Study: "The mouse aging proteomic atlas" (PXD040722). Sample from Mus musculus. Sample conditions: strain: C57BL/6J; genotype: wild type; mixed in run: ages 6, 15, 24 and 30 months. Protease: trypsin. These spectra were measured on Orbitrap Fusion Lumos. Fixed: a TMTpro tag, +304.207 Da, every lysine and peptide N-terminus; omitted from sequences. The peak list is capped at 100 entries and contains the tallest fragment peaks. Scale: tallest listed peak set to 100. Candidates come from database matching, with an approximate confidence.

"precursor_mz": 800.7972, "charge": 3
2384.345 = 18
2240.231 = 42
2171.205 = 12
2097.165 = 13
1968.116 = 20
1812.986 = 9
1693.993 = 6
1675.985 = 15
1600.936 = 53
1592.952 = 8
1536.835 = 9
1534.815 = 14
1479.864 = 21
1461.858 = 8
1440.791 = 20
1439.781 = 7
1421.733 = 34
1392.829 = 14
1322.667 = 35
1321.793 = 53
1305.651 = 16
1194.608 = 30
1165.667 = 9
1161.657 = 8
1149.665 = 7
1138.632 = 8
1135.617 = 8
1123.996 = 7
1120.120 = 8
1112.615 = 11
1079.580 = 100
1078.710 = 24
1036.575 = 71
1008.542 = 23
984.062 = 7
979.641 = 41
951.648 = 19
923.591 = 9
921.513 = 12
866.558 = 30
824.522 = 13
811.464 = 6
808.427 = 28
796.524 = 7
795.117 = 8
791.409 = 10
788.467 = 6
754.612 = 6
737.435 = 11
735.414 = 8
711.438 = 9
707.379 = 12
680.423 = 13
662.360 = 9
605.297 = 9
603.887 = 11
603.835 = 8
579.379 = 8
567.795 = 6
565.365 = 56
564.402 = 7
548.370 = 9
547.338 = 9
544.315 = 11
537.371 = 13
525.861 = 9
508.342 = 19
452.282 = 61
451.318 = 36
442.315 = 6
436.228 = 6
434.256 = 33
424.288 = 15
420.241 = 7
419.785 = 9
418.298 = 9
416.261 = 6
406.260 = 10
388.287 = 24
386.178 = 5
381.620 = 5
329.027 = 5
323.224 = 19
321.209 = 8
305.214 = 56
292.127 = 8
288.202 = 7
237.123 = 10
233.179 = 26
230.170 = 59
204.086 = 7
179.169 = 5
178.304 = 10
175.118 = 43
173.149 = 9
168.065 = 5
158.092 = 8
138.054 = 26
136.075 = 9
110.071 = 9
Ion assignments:
* 175.118 = y1
* 288.202 = y2
* 416.261 = y3
* 544.315 = y4
* 707.379 = y5
* 808.427 = y6
* 921.513 = y7
* 1008.542 = y8
* 1079.580 = y9
* 1194.608 = y10
* 1322.667 = y11
* 1421.733 = y12
* 1534.815 = y13
* 984.062 = y14 2+
* 434.256 = b1
* 866.558 = b2
* 979.641 = b3
* 1078.710 = b4
* 603.887 = b5 2+
* 1321.793 = b6
* 1392.829 = b7
* 1479.864 = b8
* 1592.952 = b9
* 1693.993 = b10
* 158.092 = y1-NH3
* 791.409 = y6-NH3
* 1461.858 = b8-H2O
* 788.467 = b9-NH3 2+
* 1675.985 = b10-H2O
* 406.260 = a1
* 951.648 = a3
* 795.117 = parent-NH3 3+
* 292.127 = int YQ
* 136.075 = Y immonium
* 305.214 = intact tag
Sequence: EKIVQDASLTYQQLR
Conf.: very high, 99%
Elemental formula: C94[13C]14H180N24[15N]4O32
Monoisotopic mass: 2399.3670 Da
Error: +1.2 ppm
Cleavages seen: 14 of 14
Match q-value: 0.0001
From protein: Envoplakin (Evpl, Q9D952)
Location: 742-756
Organism: Mus musculus
Stretches of unproven order: none